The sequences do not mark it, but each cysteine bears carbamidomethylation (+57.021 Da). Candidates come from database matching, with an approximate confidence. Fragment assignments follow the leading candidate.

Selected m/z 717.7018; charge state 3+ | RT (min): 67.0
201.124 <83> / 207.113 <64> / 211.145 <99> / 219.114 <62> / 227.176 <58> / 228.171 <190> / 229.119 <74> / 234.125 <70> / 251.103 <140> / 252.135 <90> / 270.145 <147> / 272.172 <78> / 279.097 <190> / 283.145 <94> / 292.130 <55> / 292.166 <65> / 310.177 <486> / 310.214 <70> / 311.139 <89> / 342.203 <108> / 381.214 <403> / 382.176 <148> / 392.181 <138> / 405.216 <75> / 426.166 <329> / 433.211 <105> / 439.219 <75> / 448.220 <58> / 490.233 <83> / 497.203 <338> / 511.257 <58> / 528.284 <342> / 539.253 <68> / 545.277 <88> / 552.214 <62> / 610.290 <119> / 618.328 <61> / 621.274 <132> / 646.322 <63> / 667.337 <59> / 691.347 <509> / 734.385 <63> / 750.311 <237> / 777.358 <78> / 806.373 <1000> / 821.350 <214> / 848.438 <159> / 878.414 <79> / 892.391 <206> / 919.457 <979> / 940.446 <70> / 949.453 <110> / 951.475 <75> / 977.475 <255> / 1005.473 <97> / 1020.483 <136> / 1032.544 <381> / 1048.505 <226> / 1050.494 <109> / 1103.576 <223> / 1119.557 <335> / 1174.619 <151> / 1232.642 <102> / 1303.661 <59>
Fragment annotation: 806.373 is y6, 919.457 is y7, 691.347 is y5, 310.177 is y2, 381.214 is y3, 1032.544 is y8, 528.284 is y4, 497.203 is int(DYFA), 1119.557 is b11, 426.166 is int(DYF), 977.475 is b9, 1048.505 is b10, 1103.576 is y9, 279.097 is int(DY), 228.171 is b2, 848.438 is b8, 1174.619 is y10, 382.176 is int(YFA), 270.145 is int(PTA), 251.103 is int(DY-28), 392.181 is int(IDY), 621.274 is int(PTAYGM), 342.203 is int(LID), 433.211 is int(PTAY), 1232.642 is b12, 211.145 is b2-17, 283.145 is int(YF-28), 252.135 is int(PTA-18), 311.139 is int(YF), 490.233 is int(PTAYG), 201.124 is int(ID-28), 229.119 is int(ID), 539.253 is int(IDYF), 292.166 is y2-18, 219.114 is int(FA), 1303.661 is y11, 511.257 is y4-17, 227.176 is int(LI), 292.130 is int(AYG)
Best candidate: VKPTAYGMEAALIDYFAYK (0.99)
Molecular formula: C102H151N21O28S
Theoretical neutral mass: 2150.0758 Da
Precursor error: +3.6 ppm
Share of listed intensity explained: 78%
Cleavages seen: 11 of 18
Order not fixed by the main ion series: V1-K2, P3-M8, Y18-K19

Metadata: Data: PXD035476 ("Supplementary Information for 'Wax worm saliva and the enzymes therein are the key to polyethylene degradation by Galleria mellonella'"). Sample species: Galleria mellonella. Sample details: material: saliva; time: larva; medium: beeswax. The protein sample was treated with trypsin for digestion. Which instrument? Q Exactive HF.